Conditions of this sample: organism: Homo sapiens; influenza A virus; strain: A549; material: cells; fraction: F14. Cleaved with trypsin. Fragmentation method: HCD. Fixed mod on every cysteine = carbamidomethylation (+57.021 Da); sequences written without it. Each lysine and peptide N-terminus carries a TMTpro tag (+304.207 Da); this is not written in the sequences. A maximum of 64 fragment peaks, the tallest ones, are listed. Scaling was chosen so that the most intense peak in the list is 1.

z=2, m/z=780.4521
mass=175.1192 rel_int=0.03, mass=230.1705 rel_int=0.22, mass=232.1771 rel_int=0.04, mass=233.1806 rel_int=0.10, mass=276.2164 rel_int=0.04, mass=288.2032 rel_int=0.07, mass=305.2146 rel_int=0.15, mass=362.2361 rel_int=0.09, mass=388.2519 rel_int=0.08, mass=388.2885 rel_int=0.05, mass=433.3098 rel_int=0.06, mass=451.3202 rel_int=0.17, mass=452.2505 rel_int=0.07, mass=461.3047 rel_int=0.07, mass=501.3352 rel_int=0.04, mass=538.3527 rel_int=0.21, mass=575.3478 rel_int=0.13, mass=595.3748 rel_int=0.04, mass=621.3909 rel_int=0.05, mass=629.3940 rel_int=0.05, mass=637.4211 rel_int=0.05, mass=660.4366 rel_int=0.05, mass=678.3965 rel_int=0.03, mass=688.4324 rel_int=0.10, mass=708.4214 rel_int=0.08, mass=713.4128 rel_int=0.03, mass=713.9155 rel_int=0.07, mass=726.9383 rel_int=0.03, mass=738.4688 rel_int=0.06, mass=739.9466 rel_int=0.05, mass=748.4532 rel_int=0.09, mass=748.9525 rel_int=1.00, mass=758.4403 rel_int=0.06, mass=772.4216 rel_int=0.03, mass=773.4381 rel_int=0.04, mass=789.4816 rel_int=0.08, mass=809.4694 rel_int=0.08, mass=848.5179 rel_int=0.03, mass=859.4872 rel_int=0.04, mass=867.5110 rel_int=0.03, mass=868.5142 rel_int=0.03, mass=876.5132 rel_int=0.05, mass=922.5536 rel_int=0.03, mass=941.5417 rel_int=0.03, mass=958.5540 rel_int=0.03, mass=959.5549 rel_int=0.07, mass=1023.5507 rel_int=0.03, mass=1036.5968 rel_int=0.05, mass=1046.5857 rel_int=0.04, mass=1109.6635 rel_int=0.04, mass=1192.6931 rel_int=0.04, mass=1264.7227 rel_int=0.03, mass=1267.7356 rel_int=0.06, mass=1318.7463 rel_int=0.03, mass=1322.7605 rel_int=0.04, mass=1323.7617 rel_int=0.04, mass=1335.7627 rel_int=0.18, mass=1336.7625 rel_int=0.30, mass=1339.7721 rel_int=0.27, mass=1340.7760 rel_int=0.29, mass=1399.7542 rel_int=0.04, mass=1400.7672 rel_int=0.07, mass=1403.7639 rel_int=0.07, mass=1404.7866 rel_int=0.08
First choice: M[+15.9949]LQETVSK
Confidence: 90%
Error: +0.7 ppm | From protein: GRIP and coiled-coil domain-containing protein 2 (GCC2, Q8IWJ2) | Protein positions: 1396-1403 | Observed mass: 1558.890 Da | Stretches of unproven order: L2-Q3
Identified fragments: 451.3202 = y1+, 538.3527 = y2+, 637.4211 = y3+, 738.4688 = y4+, 867.5110 = y5+, 452.2505 = b1+, 433.3098 = y1-H2O+, 501.3352 = b2-CH4SO+, 629.3940 = b3-CH4SO+, 758.4403 = b4-CH4SO+, 859.4872 = b5-CH4SO+, 958.5540 = b6-CH4SO+, 748.4532 = parent-CH4SO++, 305.2146 = cleaved tag